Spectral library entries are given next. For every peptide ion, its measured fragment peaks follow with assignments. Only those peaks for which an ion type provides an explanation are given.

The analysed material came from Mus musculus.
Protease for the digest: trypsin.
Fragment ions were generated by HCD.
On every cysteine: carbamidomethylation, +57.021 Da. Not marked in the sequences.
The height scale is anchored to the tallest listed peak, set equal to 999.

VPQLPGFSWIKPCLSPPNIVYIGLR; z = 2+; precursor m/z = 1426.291
197.128 22 <b2>
226.118 69 <PQ internal>
302.148 21 <PGF internal>
307.176 26 <b3-18>
325.186 116 <b3>
339.202 144 <PQL internal>
345.225 70 <y3>
389.181 22 <PGFS internal>
410.275 92 <a4>
438.270 184 <b4>
458.306 34 <y4>
575.260 70 <PGFSW internal>
592.339 16 <b6>
621.370 64 <y5>
640.344 49 <PQLPGF internal>
688.344 120 <PGFSWI internal>
720.443 39 <y6>
739.412 77 <b7>
808.425 28 <b8-18>
826.441 53 <b8>
863.977 32 <y15^2>
994.506 34 <b9-18>
1012.519 85 <b9>
1044.605 30 <y9>
1107.583 21 <b10-18>
1125.610 178 <b10>
1141.672 322 <y10>
1199.132 20 <y21-17^2>
1207.664 286 <y21^2>
1228.700 126 <y11>
1253.706 160 <b11>
1255.670 27 <y22-17^2>
1264.195 72 <y22^2>
1319.695 29 <y23-17^2>
1328.214 29 <y23^2>
1341.768 22 <y12>
1376.767 111 <y24^2>
1581.863 17 <y14-17>
1598.871 999 <y14>
1623.889 38 <b14>
1710.900 101 <b15>
1726.967 294 <y15>
1840.057 92 <y16>
2026.121 63 <y17>
2113.141 96 <y18>
2260.262 18 <y19>
2397.231 22 <y21-17>
2655.457 17 <y23>
Assignment confidence: 99%

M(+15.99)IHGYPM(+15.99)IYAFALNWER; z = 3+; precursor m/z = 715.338
157.133 100 <AL-28 internal>
159.091 999 <imm W>
175.119 355 <y1>
185.129 86 <AL internal>
191.118 74 <AF-28 internal>
197.129 102 <b2-64>
200.139 71 <LN-28 internal>
207.113 99 <YA-28 internal>
219.113 92 <AF internal>
228.134 81 <LN internal>
235.106 139 <YA internal>
358.163 240 <b6^2>
431.681 400 <b7^2>
488.223 143 <b8^2>
569.761 87 <b9^2>
590.274 62 <a5>
604.276 268 <y4>
618.268 339 <b5>
717.366 433 <y5>
788.404 461 <y6>
798.362 151 <b7-64>
862.355 496 <b7>
935.472 677 <y7>
947.452 85 <a8>
975.443 444 <b8>
1006.508 623 <y8>
1169.575 311 <y9>
1209.543 89 <b10>
Assignment confidence: 90%

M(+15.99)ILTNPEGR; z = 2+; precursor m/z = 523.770
74.060 138 <imm T>
84.045 197 <imm E-18>
86.097 999 <imm L/I>
87.056 54 <imm N>
102.055 163 <imm E>
112.087 61 <imm R-17>
158.092 86 <y1-17>
175.119 494 <y1>
197.129 167 <b2-64>
232.139 139 <y2>
233.132 825 <a2>
261.126 279 <b2>
310.212 86 <b3-64>
374.209 228 <b3>
457.248 55 <b4-18>
458.233 198 <y4>
491.767 76 <parent-64^2>
572.281 144 <y5>
673.324 345 <y6>
786.410 347 <y7>
Assignment confidence: 99%

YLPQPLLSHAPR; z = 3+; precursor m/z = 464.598
101.071 40 <imm Q>
110.071 101 <imm H>
136.076 999 <imm Y>
175.119 210 <y1>
249.159 475 <a2>
255.146 32 <y2-17>
272.171 102 <y2>
277.157 56 <b2>
343.210 58 <y3>
372.548 88 <y10^3>
445.763 356 <y8^2>
480.267 62 <y4>
500.788 78 <y9-18^2>
501.281 117 <y9-17^2>
558.320 43 <y10^2>
567.295 106 <y5>
680.382 107 <y6>
793.464 47 <y7>
890.520 412 <y8>
Assignment confidence: 99%